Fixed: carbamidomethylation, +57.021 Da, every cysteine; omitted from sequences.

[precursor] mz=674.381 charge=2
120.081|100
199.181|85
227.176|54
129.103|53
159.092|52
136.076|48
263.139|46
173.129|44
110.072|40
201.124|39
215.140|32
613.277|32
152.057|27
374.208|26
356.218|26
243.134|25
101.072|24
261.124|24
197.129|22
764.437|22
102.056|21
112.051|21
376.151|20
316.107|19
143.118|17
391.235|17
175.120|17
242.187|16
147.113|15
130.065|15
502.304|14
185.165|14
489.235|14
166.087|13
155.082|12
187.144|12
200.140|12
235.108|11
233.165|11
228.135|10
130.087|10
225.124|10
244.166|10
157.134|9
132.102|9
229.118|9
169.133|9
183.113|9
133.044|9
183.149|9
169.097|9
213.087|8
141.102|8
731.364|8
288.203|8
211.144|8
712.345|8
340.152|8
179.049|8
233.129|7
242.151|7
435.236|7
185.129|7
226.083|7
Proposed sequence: LLEIDPYLKPF
Match confidence: firm
Cleavages seen: 6 of 10; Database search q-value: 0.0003; Termini: one end was not made by the enzyme; Residues whose order the peaks leave open: I4-D5, P6-L8
Annotated peaks:
120.081|100 (F immonium)
199.181|85 (a2+)
227.176|54 (b2+)
129.103|53 (none)
159.092|52 (none)
136.076|48 (Y immonium)
263.139|46 (y2+)
173.129|44 (none)
110.072|40 (none)
201.124|39 (none)
215.140|32 (none)
613.277|32 (none)
152.057|27 (none)
374.208|26 (y3-NH3+)
356.218|26 (b3+)
243.134|25 (none)
101.072|24 (none)
261.124|24 (none)
197.129|22 (none)
764.437|22 (y6+)
102.056|21 (E immonium)
112.051|21 (none)
376.151|20 (DPY internal)
316.107|19 (none)
143.118|17 (none)
391.235|17 (y3+)
175.120|17 (none)
242.187|16 (none)
147.113|15 (none)
130.065|15 (none)
502.304|14 (PYLK internal)
185.165|14 (none)
489.235|14 (IDPY internal)
166.087|13 (y1+)
155.082|12 (none)
187.144|12 (none)
200.140|12 (none)
235.108|11 (none)
233.165|11 (none)
228.135|10 (none)
130.087|10 (none)
225.124|10 (none)
244.166|10 (none)
157.134|9 (none)
132.102|9 (none)
229.118|9 (none)
169.133|9 (none)
183.113|9 (none)
133.044|9 (none)
183.149|9 (none)
169.097|9 (none)
213.087|8 (none)
141.102|8 (none)
731.364|8 (none)
288.203|8 (none)
211.144|8 (none)
712.345|8 (none)
340.152|8 (none)
179.049|8 (none)
233.129|7 (none)
242.151|7 (none)
435.236|7 (none)
185.129|7 (none)
226.083|7 (none)

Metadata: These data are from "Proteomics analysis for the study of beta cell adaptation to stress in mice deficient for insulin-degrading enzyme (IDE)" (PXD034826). Material from Mus musculus was analysed. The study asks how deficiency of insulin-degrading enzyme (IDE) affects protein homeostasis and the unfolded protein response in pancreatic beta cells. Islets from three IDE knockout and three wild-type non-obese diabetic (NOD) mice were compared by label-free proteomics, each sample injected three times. Sample conditions: strain: NOD; material: pancreatic islets. Proteolysis: trypsin. MS used: timsTOF. Fragment peaks have been charge-reduced to 1+ wherever their charge could be determined.